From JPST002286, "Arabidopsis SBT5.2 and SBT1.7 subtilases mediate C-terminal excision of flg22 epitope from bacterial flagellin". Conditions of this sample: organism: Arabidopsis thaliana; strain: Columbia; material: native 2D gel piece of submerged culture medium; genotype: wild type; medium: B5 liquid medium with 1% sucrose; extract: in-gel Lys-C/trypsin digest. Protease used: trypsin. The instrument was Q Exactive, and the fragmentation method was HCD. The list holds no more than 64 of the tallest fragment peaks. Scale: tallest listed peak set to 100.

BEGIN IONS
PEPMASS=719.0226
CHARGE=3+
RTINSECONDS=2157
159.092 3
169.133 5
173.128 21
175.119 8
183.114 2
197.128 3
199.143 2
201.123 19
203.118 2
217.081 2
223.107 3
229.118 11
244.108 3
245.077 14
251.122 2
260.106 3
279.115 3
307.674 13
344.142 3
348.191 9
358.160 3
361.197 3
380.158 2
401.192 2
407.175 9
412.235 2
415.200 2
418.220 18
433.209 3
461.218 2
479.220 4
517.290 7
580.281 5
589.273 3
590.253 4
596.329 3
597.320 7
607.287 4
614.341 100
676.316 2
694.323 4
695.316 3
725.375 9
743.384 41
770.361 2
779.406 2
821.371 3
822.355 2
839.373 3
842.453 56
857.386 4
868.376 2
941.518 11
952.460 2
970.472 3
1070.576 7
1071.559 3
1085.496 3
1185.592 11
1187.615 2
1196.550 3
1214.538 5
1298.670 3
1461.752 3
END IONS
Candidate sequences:
#1 TVFMQSYIDEVVEPVGWR (99%)
Calculated monoisotopic mass: 2154.0456 Da
Precursor mass error: +0.2 ppm
Measured neutral mass: 2154.046 Da
Order not shown by the fragments: T1-V2, M4-Q5
Ions assigned:
159.092	imm W
169.133	internal PV-CO
173.128	a2+
175.119	y1+
183.114	b2-H2O+
197.128	internal PV
199.143	internal VV
201.123	b2+
217.081	internal DE-CO
229.118	internal ID
244.108	internal GW
245.077	internal DE
251.122	internal FM-CO
260.106	internal MQ
279.115	internal FM
307.674	y5++
348.191	b3+
358.160	internal IDE
361.197	y2+
401.192	y3-NH3+
407.175	internal FMQ
418.220	y3+
461.218	b4-H2O+
517.290	y4+
597.320	y5-NH3+
607.287	b5+
614.341	y5+
676.316	b6-H2O+
694.323	b6+
725.375	y6-H2O+
743.384	y6+
839.373	b7-H2O+
842.453	y7+
857.386	b7+
941.518	y8+
952.460	b8-H2O+
970.472	b8+
1085.496	b9+
1185.592	y10+
1214.538	b10+
1298.670	y11+